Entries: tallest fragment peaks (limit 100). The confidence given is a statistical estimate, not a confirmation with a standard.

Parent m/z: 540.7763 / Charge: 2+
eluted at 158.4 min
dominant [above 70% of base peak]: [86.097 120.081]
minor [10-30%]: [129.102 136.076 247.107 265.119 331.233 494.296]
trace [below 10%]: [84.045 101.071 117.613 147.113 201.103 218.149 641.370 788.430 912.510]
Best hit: EYFFYLAK, probability 0.90
Mods: none
Chemical formula: C56H73N9O13
Monoisotopic mass: 1079.5328 Da
Error: +4.9 ppm
Bonds covered: 6 of 7
Protein match: Acetyl-coa carboxylase (ACC, B5YMF5)
Residues: 2003-2010
Peak labels: 120.081 F immonium, 86.097 L/I immonium, 136.076 Y immonium, 129.102 y1-H2O, 265.119 a2, 494.296 y4, 331.233 y3, 84.045 E-H2O immonium, 641.370 y5, 147.113 y1, 218.149 y2, 788.430 y6

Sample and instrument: Sample details: organism: Thalassiosira pseudonana; strain: CCMP1335; material: whole cells; treatment: zinc added (no cobalt); time: log phase; medium: EDTA-buffered trace metal seawater medium. Proteolysis: trypsin. These spectra were measured on Q Exactive.